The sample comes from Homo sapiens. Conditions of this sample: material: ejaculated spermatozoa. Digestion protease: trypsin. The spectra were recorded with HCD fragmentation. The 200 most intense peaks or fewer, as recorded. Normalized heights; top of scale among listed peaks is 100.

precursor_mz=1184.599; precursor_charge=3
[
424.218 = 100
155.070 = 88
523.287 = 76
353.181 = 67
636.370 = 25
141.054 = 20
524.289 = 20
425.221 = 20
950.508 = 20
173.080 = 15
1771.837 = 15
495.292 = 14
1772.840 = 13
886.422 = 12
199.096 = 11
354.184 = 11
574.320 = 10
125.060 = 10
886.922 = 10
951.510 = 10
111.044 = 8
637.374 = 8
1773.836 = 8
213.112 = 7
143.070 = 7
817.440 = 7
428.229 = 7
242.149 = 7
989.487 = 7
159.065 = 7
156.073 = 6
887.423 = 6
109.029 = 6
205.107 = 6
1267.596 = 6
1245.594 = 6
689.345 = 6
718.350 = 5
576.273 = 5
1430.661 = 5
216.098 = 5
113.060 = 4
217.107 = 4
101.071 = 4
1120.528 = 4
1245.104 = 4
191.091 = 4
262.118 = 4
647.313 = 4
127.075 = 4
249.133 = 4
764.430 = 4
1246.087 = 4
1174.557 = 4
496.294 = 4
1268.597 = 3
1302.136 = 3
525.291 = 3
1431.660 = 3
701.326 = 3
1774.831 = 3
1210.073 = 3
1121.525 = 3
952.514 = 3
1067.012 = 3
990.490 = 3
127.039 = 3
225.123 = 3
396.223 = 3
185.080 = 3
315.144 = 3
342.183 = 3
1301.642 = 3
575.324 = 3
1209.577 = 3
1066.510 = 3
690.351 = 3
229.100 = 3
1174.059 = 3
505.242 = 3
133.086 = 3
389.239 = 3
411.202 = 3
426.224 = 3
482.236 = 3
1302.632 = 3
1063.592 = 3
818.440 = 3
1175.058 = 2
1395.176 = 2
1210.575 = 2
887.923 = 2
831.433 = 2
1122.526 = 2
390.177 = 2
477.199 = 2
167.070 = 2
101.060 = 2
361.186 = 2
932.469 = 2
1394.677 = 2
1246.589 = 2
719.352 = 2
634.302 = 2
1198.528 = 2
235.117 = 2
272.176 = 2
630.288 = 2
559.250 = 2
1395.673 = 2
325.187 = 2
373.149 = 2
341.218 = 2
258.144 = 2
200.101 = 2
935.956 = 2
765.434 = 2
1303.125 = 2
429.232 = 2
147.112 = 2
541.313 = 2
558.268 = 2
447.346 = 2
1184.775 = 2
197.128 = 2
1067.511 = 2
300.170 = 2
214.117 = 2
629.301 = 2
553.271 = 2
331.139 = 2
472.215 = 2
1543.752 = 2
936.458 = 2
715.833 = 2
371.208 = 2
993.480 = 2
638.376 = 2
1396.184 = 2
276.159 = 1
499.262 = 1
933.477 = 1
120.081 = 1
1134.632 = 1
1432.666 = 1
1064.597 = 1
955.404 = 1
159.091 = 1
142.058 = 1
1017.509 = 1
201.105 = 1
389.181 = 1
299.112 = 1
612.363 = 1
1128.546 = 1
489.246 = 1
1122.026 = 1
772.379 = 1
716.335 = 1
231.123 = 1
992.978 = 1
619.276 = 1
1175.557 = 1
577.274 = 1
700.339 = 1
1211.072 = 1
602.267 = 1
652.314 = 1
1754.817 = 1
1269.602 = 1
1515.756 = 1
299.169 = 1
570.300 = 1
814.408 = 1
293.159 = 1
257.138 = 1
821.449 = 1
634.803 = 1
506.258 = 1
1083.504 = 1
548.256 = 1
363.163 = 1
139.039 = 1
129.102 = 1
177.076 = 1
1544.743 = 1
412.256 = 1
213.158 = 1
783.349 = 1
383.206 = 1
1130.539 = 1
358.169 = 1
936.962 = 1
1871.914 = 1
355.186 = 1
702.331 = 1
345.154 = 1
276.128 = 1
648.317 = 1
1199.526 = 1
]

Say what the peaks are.
147.11 [y1 +K] | 389.24 [y3 +LE] | 574.32 [y5 +GQ] | 689.35 [y6 +D] | 817.44 [y7 +K] | 932.47 [y8 +D] | 989.49 [y9 +G] | 1120.53 [y10 +M] | 1267.60 [y11 +F] | 634.30 [y11++] | 1430.66 [y12 +Y] | 715.83 [y12++] | 1543.75 [y13 +L] | 772.38 [y13++] | 1771.84 [y15 +PM] | 886.42 [y15++] | 935.96 [y16++ +V] | 992.98 [y17++ +N] | 1066.51 [y18++ +F] | 1130.54 [y19++ +Q] | 1174.06 [y20++ +S] | 1209.58 [y21++ +A] | 1245.10 [y22++ +A] | 1301.64 [y23++ +I] | 1394.68 [y24++ +W] | 225.12 [b2 +[Gln->pyro-Glu]-QL] | 353.18 [b3 +Q] | 424.22 [b4 +A] | 523.29 [b5 +V] | 636.37 [b6 +L] | 764.43 [b7 +Q] | 950.51 [b8 +W] | 1063.59 [b9 +I] | 1134.63 [b10 +A] | 129.10 [y1-H2O] | 258.14 [y2-H2O] | 1754.82 [y15-NH3] | 506.26 [b5-NH3] | 197.13 [a2] | 325.19 [a3] | 396.22 [a4] | 495.29 [a5] | 200.10 [internal QA] | 201.11 [internal PM-CO] | 213.16 [internal VL] | 214.12 [internal NV] | 216.10 [internal SQ] | 229.10 [internal PM] | 242.15 [internal LQ] | 262.12 [internal FN] | 272.18 [internal WI-CO] | 299.17 [internal QAV] | 300.17 [internal WI] | 315.14 [internal QW] | 341.22 [internal VLQ] | 342.18 [internal PML] | 345.15 [internal SQF-H2O] | 358.17 [internal AASQ] | 361.19 [internal FNV] | 363.16 [internal SQF] | 371.21 [internal WIA] | 390.18 [internal QFN] | 412.26 [internal LQAV] | 428.23 [internal LQW] | 489.25 [internal QFNV] | 499.26 [internal QWIA] | 541.31 [internal LQWI] | 652.31 [internal PMLYF] | 101.07 [Imm-Q] | 120.08 [Imm-F] | 159.09 [Imm-W] | 354.18 [b3 isotope] | 355.19 [b3 2nd isotope] | 425.22 [b4 isotope] | 426.22 [b4 2nd isotope] | 429.23 [internal LQW isotope] | 496.29 [a5 isotope] | 524.29 [b5 isotope] | 525.29 [b5 2nd isotope] | 575.32 [y5 isotope] | 634.80 [y11++ isotope] | 637.37 [b6 isotope] | 638.38 [b6 2nd isotope] | 690.35 [y6 isotope] | 716.34 [y12++ isotope] | 765.43 [b7 isotope] | 818.44 [y7 isotope] | 886.92 [y15++ isotope] | 887.42 [y15++ 2nd isotope] | 887.92 [y15++ 3rd isotope] | 933.48 [y8 isotope] | 936.46 [y16++ isotope] | 936.96 [y16++ 2nd isotope] | 951.51 [b8 isotope] | 952.51 [b8 2nd isotope] | 990.49 [y9 isotope] | 993.48 [y17++ isotope] | 1064.60 [b9 isotope] | 1067.01 [y18++ isotope] | 1067.51 [y18++ 2nd isotope] | 1121.53 [y10 isotope] | 1122.53 [y10 2nd isotope] | 1174.56 [y20++ isotope] | 1175.06 [y20++ 2nd isotope] | 1175.56 [y20++ 3rd isotope] | 1210.07 [y21++ isotope] | 1210.58 [y21++ 2nd isotope] | 1211.07 [y21++ 3rd isotope] | 1268.60 [y11 isotope] | 1269.60 [y11 2nd isotope] | 1302.14 [y23++ isotope] | 1302.63 [y23++ 2nd isotope] | 1303.13 [y23++ 3rd isotope] | 1395.18 [y24++ isotope] | 1395.67 [y24++ 2nd isotope] | 1396.18 [y24++ 3rd isotope] | 1431.66 [y12 isotope] | 1432.67 [y12 2nd isotope] | 1544.74 [y13 isotope] | 1772.84 [y15 isotope] | 1773.84 [y15 2nd isotope] | 1774.83 [y15 3rd isotope]

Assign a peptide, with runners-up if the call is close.
[Gln->pyro-Glu]-QLQAVLQWIAASQFNVPMLYFMGDKDGQLEK
Assignment confidence: 99%

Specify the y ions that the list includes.
y1, y3, y5, y6, y7, y8, y9, y10, y11, y12, y13, y15, y16, y17, y18, y19, y20, y21, y22, y23 and y24.

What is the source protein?
A-kinase anchor protein 4 (AKAP4, Q5JQC9), residues 773 to 803.

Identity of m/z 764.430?
m/z 764.430: b7, the first 7 residues (QLQAVLQ), charge 1+.

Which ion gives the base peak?
m/z 424.218 is assigned as b4, that is, the first 4 residues (QLQA), charge 1+.